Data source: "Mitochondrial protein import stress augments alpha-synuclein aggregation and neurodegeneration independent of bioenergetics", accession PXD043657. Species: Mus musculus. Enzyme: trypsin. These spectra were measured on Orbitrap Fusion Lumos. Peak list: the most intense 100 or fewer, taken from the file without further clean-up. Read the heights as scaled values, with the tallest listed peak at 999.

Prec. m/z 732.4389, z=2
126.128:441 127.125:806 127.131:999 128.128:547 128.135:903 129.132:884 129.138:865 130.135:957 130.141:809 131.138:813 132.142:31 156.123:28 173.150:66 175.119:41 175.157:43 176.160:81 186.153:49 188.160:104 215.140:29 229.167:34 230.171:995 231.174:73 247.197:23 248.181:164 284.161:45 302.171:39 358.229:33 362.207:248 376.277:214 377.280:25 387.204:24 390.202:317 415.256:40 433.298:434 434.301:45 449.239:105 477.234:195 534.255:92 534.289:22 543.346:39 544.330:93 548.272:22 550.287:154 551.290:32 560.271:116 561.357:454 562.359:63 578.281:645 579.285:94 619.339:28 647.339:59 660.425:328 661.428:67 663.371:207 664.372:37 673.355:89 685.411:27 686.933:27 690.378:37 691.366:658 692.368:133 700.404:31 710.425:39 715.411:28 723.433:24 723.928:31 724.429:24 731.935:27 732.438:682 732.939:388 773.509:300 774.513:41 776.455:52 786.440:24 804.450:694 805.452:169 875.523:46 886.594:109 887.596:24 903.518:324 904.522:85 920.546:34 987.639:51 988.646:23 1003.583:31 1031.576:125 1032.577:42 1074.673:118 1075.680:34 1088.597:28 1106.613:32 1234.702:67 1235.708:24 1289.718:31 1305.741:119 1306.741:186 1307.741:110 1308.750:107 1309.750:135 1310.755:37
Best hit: [TMT6plex]-C[Carbamidomethyl]STILVQGK[TMT6plex], 99%
Theoretical neutral mass: 1462.8583 Da | Mass error: +3.4 ppm | Intensity explained: 90% | Cleavages seen: 8 of 8 | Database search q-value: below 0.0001 | Precursor neutral mass: 1462.863 Da | Residues the ladder does not order: none
Fragment annotation: {"126.128": "reporter", "127.125": "reporter", "127.131": "reporter", "128.128": "reporter", "128.135": "reporter", "129.132": "reporter", "129.138": "reporter", "130.135": "reporter", "130.141": "reporter", "131.138": "reporter", "132.142": "reporter isotope", "215.140": "internal TI", "230.171": "cleaved tag", "231.174": "cleaved tag isotope", "284.161": "internal STI-H2O", "302.171": "internal STI", "362.207": "a1", "376.277": "y1", "377.280": "y1 isotope", "390.202": "b1", "415.256": "internal STIL", "433.298": "y2", "434.301": "y2 isotope", "449.239": "a2", "477.234": "b2", "543.346": "y3-H2O", "544.330": "y3-NH3", "550.287": "a3", "551.290": "a3 isotope", "560.271": "b3-H2O", "561.357": "y3", "562.359": "y3 isotope", "578.281": "b3", "579.285": "b3 isotope", "660.425": "y4", "661.428": "y4 isotope", "663.371": "a4", "664.372": "a4 isotope", "673.355": "b4-H2O", "691.366": "b4", "692.368": "b4 isotope", "723.433": "precursor-H2O(2+)", "723.928": "precursor-NH3(2+)", "724.429": "precursor-NH3(2+) isotope", "732.438": "precursor(2+)", "732.939": "precursor(2+) isotope", "773.509": "y5", "774.513": "y5 isotope", "776.455": "a5", "786.440": "b5-H2O", "804.450": "b5", "805.452": "b5 isotope", "875.523": "a6", "886.594": "y6", "887.596": "y6 isotope", "903.518": "b6", "904.522": "b6 isotope", "987.639": "y7", "988.646": "y7 isotope", "1003.583": "a7", "1031.576": "b7", "1032.577": "b7 isotope", "1074.673": "y8", "1075.680": "y8 isotope", "1088.597": "b8"}